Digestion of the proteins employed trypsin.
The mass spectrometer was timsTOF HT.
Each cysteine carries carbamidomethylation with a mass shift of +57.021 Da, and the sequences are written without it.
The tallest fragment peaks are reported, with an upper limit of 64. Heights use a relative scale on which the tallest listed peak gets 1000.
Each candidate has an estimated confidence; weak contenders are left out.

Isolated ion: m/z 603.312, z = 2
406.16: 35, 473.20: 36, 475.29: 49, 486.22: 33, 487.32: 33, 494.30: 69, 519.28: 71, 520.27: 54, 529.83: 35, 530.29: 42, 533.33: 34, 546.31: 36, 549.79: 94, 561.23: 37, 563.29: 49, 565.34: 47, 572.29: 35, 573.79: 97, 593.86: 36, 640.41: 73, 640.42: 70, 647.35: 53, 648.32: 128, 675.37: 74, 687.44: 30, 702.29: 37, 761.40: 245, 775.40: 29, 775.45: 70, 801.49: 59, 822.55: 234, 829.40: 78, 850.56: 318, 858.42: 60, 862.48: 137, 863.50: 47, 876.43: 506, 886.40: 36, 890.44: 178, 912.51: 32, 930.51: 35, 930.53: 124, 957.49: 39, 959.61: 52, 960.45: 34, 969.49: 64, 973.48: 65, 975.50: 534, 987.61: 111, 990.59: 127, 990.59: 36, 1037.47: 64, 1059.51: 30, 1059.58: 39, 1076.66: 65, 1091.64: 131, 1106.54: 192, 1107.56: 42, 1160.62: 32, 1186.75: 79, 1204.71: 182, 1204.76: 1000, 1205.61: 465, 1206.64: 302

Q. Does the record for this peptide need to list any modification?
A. No reportable modification.

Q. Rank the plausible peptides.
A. VMVDLEDEKK (confident)

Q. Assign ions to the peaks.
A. 519.28 is y4, 648.32 is y5, 761.40 is y6, 858.42 is y7-H2O, 876.43 is y7, 957.49 is y8-H2O, 975.50 is y8, 1059.51 is b9, 1106.54 is y9, 1205.61 is precursor
Likely also present: ITKSELTLTAK, 2+, precursor 602.86. Ions: 533.33 is y5, 775.45 is y7, 862.48 is y8, 990.59 is y9